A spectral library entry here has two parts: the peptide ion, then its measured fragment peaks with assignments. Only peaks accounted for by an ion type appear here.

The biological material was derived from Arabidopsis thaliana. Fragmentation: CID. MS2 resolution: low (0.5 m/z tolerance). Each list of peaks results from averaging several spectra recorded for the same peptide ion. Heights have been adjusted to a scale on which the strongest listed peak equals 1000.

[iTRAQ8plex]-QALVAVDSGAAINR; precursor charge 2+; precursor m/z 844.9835
688.40  1000 y7+
973.53  458 y10+
1001.66  415 b7+
1256.74  387 y13+
716.48  321 b4+
1072.58  311 y11+
433.33  297 b1+
617.42  275 b3+
1185.72  261 y12+
504.37  211 b2+
787.45  205 b5+
803.46  199 y8+
886.51  169 b6+
689.40  130 y7+ 13C
902.49  108 y9+
1257.78  81 y13+ 13C
1002.67  80 b7+ 13C
589.35  78 a3+
1073.51  77 y11+ 13C
1186.74  68 y12+ 13C
1382.72  67 b12-H2O+
974.46  59 y10+ 13C
717.48  55 b4+ 13C
786.45  52 y8-NH3+
1400.80  51 b12+
804.59  50 y8+ 13C
Probability correct: 0.99

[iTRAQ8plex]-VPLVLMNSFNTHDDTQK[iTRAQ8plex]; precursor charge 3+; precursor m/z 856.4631
1082.79  1000 y16++
404.32  260 b1+
1073.87  217 y16-H2O++
451.34  104 y1+
910.48  70 y5+
1059.20  67 b16++
887.01  65 b13++
680.48  65 y3+
928.09  45 y13++
826.65  45 b5+
376.34  43 a1+
1047.59  41 y6+
405.33  39 b1+ 13C
957.74  35 b6+
911.51  33 y5+ 13C
827.51  30 b5+ 13C
Probability correct: 0.99

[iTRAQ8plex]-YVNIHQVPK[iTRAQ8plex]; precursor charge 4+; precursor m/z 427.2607
580.04  1000 b7++
274.83  738 y2++
530.53  259 b6++
570.63  249 y7++
548.48  233 y2+
468.33  199 b1+
451.40  106 y1+
469.26  54 b1+ 13C
452.41  21 y1+ 13C
136.01  21 imm Y
Probability correct: 0.99

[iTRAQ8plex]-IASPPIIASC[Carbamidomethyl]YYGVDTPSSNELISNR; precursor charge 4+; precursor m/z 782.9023
899.31  1000 b14++
1007.19  831 b16++
1031.77  656 y18++
376.20  632 y3+
826.69  623 y15++
908.14  526 y16++
745.00  458 y14++
716.54  386 y13++
1067.11  301 y19++
849.76  273 b13++
988.33  269 y17++
602.24  252 y5+
489.23  250 y4+ or b2+
609.39  239 y11++
883.74  192 b6+
1116.64  182 y10+
956.52  151 b15++
Probability correct: 0.99